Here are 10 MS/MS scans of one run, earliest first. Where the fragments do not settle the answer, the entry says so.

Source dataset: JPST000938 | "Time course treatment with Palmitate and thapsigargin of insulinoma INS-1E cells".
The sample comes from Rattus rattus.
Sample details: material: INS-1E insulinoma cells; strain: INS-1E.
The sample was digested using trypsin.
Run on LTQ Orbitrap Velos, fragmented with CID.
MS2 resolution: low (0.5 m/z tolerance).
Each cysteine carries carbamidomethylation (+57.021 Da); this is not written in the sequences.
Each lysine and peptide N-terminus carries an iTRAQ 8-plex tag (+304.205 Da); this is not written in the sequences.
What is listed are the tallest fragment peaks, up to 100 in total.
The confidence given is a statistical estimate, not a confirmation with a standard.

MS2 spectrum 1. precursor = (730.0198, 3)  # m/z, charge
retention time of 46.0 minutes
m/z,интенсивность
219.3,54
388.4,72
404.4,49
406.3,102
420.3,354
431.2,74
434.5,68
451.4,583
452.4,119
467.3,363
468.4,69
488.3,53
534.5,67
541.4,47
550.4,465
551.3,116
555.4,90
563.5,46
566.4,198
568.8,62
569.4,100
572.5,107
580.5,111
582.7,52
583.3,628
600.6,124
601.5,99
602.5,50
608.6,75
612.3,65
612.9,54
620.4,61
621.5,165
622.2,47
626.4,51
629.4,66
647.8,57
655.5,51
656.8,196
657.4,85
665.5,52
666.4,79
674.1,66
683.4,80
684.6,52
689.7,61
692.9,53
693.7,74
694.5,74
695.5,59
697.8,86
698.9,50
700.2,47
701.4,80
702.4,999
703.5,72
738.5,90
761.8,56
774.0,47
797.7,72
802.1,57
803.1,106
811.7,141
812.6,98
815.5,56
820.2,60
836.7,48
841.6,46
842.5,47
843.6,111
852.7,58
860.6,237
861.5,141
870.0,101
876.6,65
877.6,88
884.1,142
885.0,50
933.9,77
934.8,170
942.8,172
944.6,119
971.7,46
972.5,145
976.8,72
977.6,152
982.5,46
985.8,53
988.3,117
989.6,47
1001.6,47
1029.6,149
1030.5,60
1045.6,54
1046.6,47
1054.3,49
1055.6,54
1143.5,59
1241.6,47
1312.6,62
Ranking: unassigned

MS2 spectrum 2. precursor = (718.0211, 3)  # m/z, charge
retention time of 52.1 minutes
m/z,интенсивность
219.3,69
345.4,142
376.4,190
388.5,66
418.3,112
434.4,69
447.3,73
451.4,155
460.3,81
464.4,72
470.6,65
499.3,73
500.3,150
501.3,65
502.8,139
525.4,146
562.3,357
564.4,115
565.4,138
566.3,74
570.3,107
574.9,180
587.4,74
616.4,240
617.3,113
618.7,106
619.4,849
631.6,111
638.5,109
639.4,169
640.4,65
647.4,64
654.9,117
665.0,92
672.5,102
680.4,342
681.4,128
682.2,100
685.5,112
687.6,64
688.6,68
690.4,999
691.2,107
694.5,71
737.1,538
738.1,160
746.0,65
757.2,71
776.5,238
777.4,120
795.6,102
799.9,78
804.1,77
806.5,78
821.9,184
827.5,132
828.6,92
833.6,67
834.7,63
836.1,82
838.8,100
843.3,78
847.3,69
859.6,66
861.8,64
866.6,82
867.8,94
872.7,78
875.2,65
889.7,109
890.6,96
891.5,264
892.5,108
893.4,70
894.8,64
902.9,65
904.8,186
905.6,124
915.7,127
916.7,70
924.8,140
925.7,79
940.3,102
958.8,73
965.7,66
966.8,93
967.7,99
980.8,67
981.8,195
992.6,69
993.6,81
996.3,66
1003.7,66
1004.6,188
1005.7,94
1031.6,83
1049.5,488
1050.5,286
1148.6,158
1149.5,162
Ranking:
1. IM(+15.99)DPNIVGSEH(+15.99)YDVAR - 40%
What each peak is:
| m/z | ion |
|---|---|
| 345.4 | y3 |
| 418.3 | b1 |
| 460.3 | y4 |
| 525.4 | y9^2 |
| 565.4 | b2 |
| 574.9 | y10^2 |
| 631.6 | y11^2 |
| 680.4 | b3 |
| 681.4 | b3 M+1 |
| 688.6 | y12^2 |
| 737.1 | y13^2 |
| 776.5 | y6 |
| 891.5 | b5 |
| 892.5 | b5 M+1 |
| 904.8 | b13^2 |
| 992.6 | y8 |
| 1004.6 | b6 |
| 1005.7 | b6 M+1 |
| 1049.5 | y9 |
| 1050.5 | y9 M+1 |
| 1148.6 | y10 |

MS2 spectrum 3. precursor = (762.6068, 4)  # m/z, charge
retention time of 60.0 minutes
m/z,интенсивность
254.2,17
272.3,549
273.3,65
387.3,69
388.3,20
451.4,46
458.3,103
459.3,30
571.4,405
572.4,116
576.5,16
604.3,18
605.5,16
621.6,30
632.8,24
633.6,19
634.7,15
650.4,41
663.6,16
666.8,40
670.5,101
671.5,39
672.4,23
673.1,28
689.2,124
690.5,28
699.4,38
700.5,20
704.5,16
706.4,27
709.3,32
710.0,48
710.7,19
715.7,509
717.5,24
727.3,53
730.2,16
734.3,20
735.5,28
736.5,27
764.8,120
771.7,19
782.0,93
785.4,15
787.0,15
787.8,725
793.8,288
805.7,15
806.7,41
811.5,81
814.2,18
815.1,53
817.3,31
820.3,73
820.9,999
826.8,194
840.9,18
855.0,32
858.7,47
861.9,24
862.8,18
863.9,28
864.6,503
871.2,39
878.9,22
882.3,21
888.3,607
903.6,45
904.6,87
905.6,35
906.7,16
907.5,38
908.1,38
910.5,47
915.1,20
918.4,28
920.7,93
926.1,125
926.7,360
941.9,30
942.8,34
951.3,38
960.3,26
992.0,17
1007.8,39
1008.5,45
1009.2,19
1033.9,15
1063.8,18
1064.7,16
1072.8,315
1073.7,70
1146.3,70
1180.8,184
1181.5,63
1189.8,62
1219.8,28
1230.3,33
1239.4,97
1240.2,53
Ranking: not identified

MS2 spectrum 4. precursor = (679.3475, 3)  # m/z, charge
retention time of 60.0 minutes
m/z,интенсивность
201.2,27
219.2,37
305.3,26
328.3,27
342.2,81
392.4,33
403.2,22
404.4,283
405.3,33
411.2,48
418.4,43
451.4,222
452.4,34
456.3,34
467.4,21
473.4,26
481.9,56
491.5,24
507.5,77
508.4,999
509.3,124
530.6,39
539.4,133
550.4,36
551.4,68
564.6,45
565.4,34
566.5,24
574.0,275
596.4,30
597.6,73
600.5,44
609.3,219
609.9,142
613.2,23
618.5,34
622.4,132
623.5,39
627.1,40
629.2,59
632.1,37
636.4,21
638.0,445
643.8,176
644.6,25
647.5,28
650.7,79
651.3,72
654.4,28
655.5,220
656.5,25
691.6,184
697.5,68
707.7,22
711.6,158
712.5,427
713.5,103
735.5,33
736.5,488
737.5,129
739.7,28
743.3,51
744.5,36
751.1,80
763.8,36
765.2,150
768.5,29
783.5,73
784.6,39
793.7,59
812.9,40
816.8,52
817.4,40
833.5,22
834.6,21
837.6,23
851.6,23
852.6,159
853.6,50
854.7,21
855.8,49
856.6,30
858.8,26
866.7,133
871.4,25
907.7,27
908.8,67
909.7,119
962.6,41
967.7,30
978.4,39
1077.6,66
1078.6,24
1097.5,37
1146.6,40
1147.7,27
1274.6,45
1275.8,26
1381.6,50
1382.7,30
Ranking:
1. VFANP(+15.99)EDCAGFGK - 30%
What each peak is:
| m/z | ion |
|---|---|
| 404.4 | b1 |
| 405.3 | b1 M+1 |
| 451.4 | y1 |
| 452.4 | y1 M+1 |
| 508.4 | y2 |
| 509.3 | y2 M+1 |
| 551.4 | b2 |
| 622.4 | b3 |
| 623.5 | b3 M+1 |
| 655.5 | y3 |
| 656.5 | y3 M+1 |
| 691.6 | b10^2 |
| 712.5 | y4 |
| 713.5 | y4 M+1 |
| 736.5 | b4 |
| 737.5 | b4 M+1 |
| 765.2 | b11^2 |
| 783.5 | y5 |
| 784.6 | y5 M+1 |
| 1381.6 | b10 |
| 1382.7 | b10 M+1 |

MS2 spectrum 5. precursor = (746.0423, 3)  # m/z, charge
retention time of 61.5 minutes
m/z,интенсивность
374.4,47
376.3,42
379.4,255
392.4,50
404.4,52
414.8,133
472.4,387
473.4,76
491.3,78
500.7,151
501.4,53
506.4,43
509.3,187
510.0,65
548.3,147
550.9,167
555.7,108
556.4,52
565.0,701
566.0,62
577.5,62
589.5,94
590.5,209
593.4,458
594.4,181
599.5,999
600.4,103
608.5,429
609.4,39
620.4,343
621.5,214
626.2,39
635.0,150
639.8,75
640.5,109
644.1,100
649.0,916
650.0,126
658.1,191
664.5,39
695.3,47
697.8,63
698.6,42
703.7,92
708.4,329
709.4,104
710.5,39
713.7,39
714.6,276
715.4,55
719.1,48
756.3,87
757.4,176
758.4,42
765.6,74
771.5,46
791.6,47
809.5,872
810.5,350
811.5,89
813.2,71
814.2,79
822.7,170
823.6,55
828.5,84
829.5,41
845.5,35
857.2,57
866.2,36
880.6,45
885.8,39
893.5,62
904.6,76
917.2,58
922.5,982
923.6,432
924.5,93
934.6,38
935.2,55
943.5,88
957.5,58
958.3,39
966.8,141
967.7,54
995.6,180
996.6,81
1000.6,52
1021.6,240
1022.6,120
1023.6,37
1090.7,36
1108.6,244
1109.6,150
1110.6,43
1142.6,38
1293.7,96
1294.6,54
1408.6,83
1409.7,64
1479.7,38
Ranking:
1. SVEHADGQSVLTDSLW(+31.99)R - 85%
Calculated mass: 2235.1074 Da; Explained intensity: 69%; Bonds covered: 14 of 16; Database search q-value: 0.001
What each peak is:
| m/z | ion |
|---|---|
| 379.4 | b4^2 |
| 392.4 | b1 |
| 414.8 | b5^2 |
| 472.4 | b6^2 |
| 491.3 | b2 |
| 506.4 | y3 |
| 565.0 | b8^2 |
| 593.4 | y4 |
| 594.4 | y4 M+1 |
| 599.5 | b9-H2O^2 |
| 608.5 | b9^2 |
| 620.4 | b3 |
| 649.0 | b10-H2O^2 |
| 658.1 | b10^2 |
| 708.4 | y5 |
| 709.4 | y5 M+1 |
| 714.6 | b11^2 |
| 757.4 | b4 |
| 758.4 | b4 M+1 |
| 809.5 | y6 |
| 810.5 | y6 M+1 |
| 822.7 | b13^2 |
| 828.5 | b5 |
| 829.5 | b5 M+1 |
| 866.2 | b14^2 |
| 904.6 | y7-H2O |
| 922.5 | y7 |
| 923.6 | y7 M+1 |
| 943.5 | b6 |
| 1000.6 | b7 |
| 1021.6 | y8 |
| 1022.6 | y8 M+1 |
| 1108.6 | y9 |
| 1109.6 | y9 M+1 |
| 1293.7 | y11 |
| 1294.6 | y11 M+1 |
| 1408.6 | y12 |
| 1409.7 | y12 M+1 |
| 1479.7 | y13 |

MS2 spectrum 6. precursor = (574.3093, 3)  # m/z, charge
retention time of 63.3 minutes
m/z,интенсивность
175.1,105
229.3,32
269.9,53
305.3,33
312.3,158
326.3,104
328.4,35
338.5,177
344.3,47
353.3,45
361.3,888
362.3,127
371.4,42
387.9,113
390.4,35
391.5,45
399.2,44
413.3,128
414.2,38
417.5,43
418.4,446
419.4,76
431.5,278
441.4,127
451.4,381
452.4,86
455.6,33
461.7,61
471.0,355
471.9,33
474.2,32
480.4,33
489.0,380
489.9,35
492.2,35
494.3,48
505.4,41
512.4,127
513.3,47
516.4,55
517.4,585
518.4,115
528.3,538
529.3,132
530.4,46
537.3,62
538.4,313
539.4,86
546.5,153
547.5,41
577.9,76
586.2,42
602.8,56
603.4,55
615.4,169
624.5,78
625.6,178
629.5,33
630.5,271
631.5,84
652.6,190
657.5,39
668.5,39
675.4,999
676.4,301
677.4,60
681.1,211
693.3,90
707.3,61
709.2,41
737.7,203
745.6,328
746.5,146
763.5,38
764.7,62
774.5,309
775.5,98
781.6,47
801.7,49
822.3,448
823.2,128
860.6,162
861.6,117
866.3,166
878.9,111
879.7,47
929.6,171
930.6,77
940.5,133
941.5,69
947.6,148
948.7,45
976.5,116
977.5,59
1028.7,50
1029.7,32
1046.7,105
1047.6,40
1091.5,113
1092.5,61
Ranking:
1. IVLDN(+0.98)SVFSEHR - 99%
Calculated mass: 1719.9099 Da; Explained intensity: 53%; Bonds covered: 11 of 11; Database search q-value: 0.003
What each peak is:
| m/z | ion |
|---|---|
| 175.1 | y1 |
| 312.3 | y2 |
| 326.3 | y8^3 |
| 338.5 | y5^2 |
| 387.9 | y6^2 |
| 390.4 | a1 |
| 418.4 | b1 |
| 419.4 | b1 M+1 |
| 431.5 | y7^2 |
| 441.4 | y3 |
| 489.0 | y8^2 |
| 517.4 | b2 |
| 518.4 | b2 M+1 |
| 528.3 | y4 |
| 529.3 | y4 M+1 |
| 546.5 | y9^2 |
| 630.5 | b3 |
| 631.5 | b3 M+1 |
| 652.6 | y11^2 |
| 657.5 | y5-H2O |
| 675.4 | y5 |
| 676.4 | y5 M+1 |
| 745.6 | b4 |
| 746.5 | b4 M+1 |
| 774.5 | y6 |
| 775.5 | y6 M+1 |
| 860.6 | b5 |
| 929.6 | b6-H2O |
| 947.6 | b6 |
| 948.7 | b6 M+1 |
| 976.5 | y8 |
| 977.5 | y8 M+1 |
| 1046.7 | b7 |
| 1047.6 | b7 M+1 |
| 1091.5 | y9 |
| 1092.5 | y9 M+1 |

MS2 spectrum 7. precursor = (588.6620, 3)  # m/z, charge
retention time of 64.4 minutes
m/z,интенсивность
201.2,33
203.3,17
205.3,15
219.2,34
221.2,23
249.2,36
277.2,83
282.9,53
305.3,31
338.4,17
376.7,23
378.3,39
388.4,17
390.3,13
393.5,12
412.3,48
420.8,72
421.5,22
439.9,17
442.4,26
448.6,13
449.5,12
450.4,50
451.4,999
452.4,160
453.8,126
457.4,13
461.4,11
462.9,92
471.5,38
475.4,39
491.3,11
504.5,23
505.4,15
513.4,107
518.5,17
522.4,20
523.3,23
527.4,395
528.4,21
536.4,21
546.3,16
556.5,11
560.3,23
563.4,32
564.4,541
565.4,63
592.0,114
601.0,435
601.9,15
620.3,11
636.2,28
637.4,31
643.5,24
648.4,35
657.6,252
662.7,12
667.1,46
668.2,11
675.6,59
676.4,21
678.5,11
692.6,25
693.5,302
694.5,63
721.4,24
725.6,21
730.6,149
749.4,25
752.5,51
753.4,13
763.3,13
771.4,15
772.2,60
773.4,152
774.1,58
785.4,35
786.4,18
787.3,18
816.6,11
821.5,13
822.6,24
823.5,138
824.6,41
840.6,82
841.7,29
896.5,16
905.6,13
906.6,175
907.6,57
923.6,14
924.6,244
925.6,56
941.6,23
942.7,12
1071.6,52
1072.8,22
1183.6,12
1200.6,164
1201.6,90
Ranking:
1. FANDATFEIK - 99%
Calculated mass: 1762.9715 Da; Explained intensity: 70%; Bonds covered: 8 of 9; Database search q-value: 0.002
What each peak is:
| m/z | ion |
|---|---|
| 412.3 | b5^2 |
| 420.8 | y4^2 |
| 451.4 | y1 |
| 453.8 | b6-H2O^2 |
| 471.5 | y5^2 |
| 523.3 | b2 |
| 527.4 | b7-H2O^2 |
| 536.4 | b7^2 |
| 564.4 | y2 |
| 565.4 | y2 M+1 |
| 592.0 | b8-H2O^2 |
| 601.0 | b8^2 |
| 637.4 | b3 |
| 657.6 | b9^2 |
| 675.6 | y3-H2O |
| 676.4 | y3-H2O M+1 |
| 693.5 | y3 |
| 694.5 | y3 M+1 |
| 752.5 | b4 |
| 753.4 | b4 M+1 |
| 822.6 | y4-H2O |
| 823.5 | b5 |
| 824.6 | b5 M+1 |
| 840.6 | y4 |
| 841.7 | y4 M+1 |
| 906.6 | b6-H2O |
| 907.6 | b6-H2O M+1 |
| 924.6 | b6 |
| 925.6 | b6 M+1 |
| 941.6 | y5 |
| 942.7 | y5 M+1 |
| 1071.6 | b7 |
| 1072.8 | b7 M+1 |
| 1200.6 | b8 |
| 1201.6 | b8 M+1 |

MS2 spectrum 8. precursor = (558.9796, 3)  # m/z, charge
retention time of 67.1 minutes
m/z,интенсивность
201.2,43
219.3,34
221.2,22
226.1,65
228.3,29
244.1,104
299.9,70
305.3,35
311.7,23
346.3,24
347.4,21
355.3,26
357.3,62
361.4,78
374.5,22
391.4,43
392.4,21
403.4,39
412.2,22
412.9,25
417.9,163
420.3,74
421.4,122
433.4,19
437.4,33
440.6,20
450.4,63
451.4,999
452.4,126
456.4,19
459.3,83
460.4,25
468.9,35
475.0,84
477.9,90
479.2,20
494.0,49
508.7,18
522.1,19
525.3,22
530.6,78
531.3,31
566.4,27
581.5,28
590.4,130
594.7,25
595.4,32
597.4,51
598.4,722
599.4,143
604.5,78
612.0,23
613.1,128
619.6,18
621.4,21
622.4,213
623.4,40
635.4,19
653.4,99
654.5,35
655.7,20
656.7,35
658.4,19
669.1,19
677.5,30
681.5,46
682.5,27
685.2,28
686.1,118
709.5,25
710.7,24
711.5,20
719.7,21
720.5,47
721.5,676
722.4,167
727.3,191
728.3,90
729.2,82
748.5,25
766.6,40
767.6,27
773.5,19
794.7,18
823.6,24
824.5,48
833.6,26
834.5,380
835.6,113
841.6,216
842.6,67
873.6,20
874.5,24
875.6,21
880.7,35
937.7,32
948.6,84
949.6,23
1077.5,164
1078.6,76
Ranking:
1. DW(+15.99)VLNEFK - 90%
Calculated mass: 1673.9238 Da; Explained intensity: 65%; Bonds covered: 7 of 7; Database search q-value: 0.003
What each peak is:
| m/z | ion |
|---|---|
| 417.9 | b4^2 |
| 420.3 | b1 |
| 421.4 | y4^2 |
| 451.4 | y1 |
| 452.4 | y1 M+1 |
| 475.0 | b5^2 |
| 477.9 | y5^2 |
| 598.4 | y2 |
| 599.4 | y2 M+1 |
| 613.1 | b7^2 |
| 622.4 | b2 |
| 623.4 | b2 M+1 |
| 709.5 | y3-H2O |
| 721.5 | b3 |
| 722.4 | b3 M+1 |
| 727.3 | y3 |
| 728.3 | y3 M+1 |
| 834.5 | b4 |
| 835.6 | b4 M+1 |
| 841.6 | y4 |
| 842.6 | y4 M+1 |
| 948.6 | b5 |
| 949.6 | b5 M+1 |
| 1077.5 | b6 |
| 1078.6 | b6 M+1 |

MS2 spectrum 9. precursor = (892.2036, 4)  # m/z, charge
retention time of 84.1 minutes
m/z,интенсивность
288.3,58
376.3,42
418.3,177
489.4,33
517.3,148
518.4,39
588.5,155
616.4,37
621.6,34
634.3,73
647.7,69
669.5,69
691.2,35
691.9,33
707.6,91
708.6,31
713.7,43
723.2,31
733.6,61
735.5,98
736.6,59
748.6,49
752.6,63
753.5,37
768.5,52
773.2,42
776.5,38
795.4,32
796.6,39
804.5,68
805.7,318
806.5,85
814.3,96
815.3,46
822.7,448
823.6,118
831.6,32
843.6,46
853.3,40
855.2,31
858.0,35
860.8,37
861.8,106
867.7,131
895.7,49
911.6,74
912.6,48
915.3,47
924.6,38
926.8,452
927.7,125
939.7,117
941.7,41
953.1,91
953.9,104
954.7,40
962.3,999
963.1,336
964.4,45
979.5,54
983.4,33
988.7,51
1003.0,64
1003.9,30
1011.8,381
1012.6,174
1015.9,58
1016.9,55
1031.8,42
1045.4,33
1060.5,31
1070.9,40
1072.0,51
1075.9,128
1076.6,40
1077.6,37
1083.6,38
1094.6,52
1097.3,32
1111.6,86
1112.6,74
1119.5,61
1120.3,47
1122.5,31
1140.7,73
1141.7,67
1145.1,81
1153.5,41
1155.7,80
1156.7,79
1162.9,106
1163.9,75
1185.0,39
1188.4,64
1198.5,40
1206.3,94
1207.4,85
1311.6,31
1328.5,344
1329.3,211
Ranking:
1. LVAFCP(+15.99)FSSSQVALENANAVSEGVVHEDLR - 70%
What each peak is:
| m/z | ion |
|---|---|
| 288.3 | y2 |
| 418.3 | b1 |
| 489.4 | a2 |
| 517.3 | b2 |
| 518.4 | b2 M+1 |
| 588.5 | b3 |
| 669.5 | y5 |
| 707.6 | a4 |
| 735.5 | b4 |
| 736.6 | b4 M+1 |
| 768.5 | y6 |
| 805.7 | y15^2 |
| 822.7 | b12^2 |
| 867.7 | y7 |
| 924.6 | y8 |
| 926.8 | y17^2 |
| 953.1 | y18-H2O^2 |
| 962.3 | y18^2 |
| 1011.8 | y19^2 |
| 1075.9 | y20^2 |
| 1140.7 | y10 |
| 1155.7 | b7 |
| 1162.9 | y22^2 |
| 1206.3 | y23^2 |

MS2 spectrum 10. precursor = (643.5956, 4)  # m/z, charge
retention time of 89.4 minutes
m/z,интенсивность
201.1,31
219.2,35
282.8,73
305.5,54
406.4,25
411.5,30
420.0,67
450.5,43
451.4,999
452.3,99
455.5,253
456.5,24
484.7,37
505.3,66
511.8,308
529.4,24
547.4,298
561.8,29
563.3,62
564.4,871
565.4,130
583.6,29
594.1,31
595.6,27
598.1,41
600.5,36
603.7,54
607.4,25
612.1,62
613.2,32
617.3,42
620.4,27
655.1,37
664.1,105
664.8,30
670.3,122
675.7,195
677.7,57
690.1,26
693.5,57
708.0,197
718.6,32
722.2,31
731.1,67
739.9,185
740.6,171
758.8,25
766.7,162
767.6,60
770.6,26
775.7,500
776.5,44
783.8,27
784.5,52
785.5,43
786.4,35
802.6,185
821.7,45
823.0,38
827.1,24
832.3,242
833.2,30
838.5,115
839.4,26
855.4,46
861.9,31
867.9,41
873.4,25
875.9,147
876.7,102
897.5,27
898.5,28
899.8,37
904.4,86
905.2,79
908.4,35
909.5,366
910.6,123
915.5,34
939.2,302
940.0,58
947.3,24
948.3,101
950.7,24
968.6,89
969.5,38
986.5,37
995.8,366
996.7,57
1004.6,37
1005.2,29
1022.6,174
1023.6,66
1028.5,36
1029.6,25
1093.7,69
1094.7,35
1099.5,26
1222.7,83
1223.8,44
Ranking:
1. TVDW(+31.99)ALAEYM(+15.99)AFGSLLK - 90%
Calculated mass: 2570.3552 Da; Explained intensity: 69%; Bonds covered: 14 of 16; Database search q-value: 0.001
What each peak is:
| m/z | ion |
|---|---|
| 406.4 | b1 |
| 451.4 | y1 |
| 452.3 | y1 M+1 |
| 455.5 | b5^2 |
| 505.3 | b2 |
| 511.8 | b6^2 |
| 547.4 | y2-NH3 or b7^2 |
| 564.4 | y2 |
| 565.4 | y2 M+1 |
| 620.4 | b3 |
| 675.7 | y9^2 |
| 739.9 | y10^2 |
| 766.7 | b10^2 or y11-H2O^2 |
| 775.7 | y11^2 |
| 802.6 | b11^2 |
| 832.3 | y12^2 |
| 838.5 | b4 |
| 839.4 | b4 M+1 |
| 875.9 | b12^2 |
| 904.4 | b13^2 |
| 909.5 | b5 |
| 910.6 | b5 M+1 |
| 939.2 | b14-H2O^2 |
| 948.3 | b14^2 |
| 968.6 | y6 |
| 969.5 | y6 M+1 |
| 995.8 | b15-H2O^2 |
| 1022.6 | b6 |
| 1023.6 | b6 M+1 |
| 1093.7 | b7 |
| 1094.7 | b7 M+1 |
| 1222.7 | b8 |
| 1223.8 | b8 M+1 |